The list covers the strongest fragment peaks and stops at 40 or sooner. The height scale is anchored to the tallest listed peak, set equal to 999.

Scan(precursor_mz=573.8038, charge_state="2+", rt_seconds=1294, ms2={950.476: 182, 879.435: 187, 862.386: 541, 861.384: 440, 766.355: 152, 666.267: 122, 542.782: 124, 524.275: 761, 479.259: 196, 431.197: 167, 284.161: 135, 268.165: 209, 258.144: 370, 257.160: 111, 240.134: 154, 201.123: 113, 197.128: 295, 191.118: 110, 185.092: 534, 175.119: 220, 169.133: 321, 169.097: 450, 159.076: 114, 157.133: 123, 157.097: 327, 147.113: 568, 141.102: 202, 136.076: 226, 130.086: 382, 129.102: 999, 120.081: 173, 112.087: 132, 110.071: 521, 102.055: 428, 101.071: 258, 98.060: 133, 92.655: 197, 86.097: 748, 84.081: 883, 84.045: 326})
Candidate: VPAIQTSSSEK - near certain
Mods: none | Formula: C48H83N13O19 | Calculated monoisotopic mass: 1145.5928 Da | Mass error: +0.2 ppm | Bond coverage: 4 of 10 | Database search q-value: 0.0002 | Protein match: Dystonin (DST, A0A671WQE1) | Position in protein: 3151-3161 | Organism: Sparus aurata | Precursor neutral mass: 1145.593 Da | Residues the ladder does not order: V1-P2, Q5-E10
Fragment assignments: imm. E-H2O (84.045), imm. K-NH3 (84.081), imm. L/I (86.097), imm. Q (101.071), imm. E (102.055), y1-H2O (129.102), y1-NH3 (130.086), y1 (147.113), a2 (169.133), b2 (197.128), y2-H2O (258.144), b3 (268.165), y7 (766.355), y8 (879.435), y9 (950.476)

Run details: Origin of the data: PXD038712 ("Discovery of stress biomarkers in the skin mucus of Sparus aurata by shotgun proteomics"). Source organism: Sparus aurata. Experimental condition: material: skin mucus; treatment: hypoxia. Proteolytic enzyme: trypsin. Source instrument: Q Exactive.